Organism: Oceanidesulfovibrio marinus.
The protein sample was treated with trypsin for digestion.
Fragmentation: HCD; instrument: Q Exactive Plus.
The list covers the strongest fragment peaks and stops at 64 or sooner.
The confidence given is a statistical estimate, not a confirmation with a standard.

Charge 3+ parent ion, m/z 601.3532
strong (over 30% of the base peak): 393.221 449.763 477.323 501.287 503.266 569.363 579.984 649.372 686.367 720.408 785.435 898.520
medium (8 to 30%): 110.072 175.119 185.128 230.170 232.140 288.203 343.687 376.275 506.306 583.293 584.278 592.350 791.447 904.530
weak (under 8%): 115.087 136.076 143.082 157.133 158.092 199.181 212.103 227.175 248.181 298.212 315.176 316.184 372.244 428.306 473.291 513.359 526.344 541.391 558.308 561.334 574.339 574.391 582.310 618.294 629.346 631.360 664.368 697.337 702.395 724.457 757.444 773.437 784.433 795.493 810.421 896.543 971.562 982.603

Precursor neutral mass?
In daltons, 1801.038, from (m/z − 1.00728) × 3.

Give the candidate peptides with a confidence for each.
{"(tmt)-AAADAGVIIAAGDTK(tmt)": "99%"}

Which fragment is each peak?
785.435,b7
649.372,y4
686.367,b6
477.323,y2
898.520,b8
720.408,y5
501.287,y14 3+
376.275,y1
791.447,y6
230.170,tag ion
592.350,y3
185.128,IA internal
904.530,y7
199.181,II-CO internal
558.308,b4
227.175,II internal
631.360,y4-H2O
757.444,a7
574.339,y3-H2O
298.212,IIA internal
143.082,AA internal
157.133,IA-CO internal
702.395,y5-H2O
115.087,AA-CO internal
773.437,y6-H2O
629.346,b5
316.184,y4-H2O 2+
372.244,b2
Likely interfering peptide: (tmt)-LGLPGGATVLDNVHGR/3 at m/z 602.35, with y1 175.119, y2 232.140, b3 513.359, y5 582.310, y6 697.337, b6 724.457, b7 795.493, y7 810.421, b8 896.543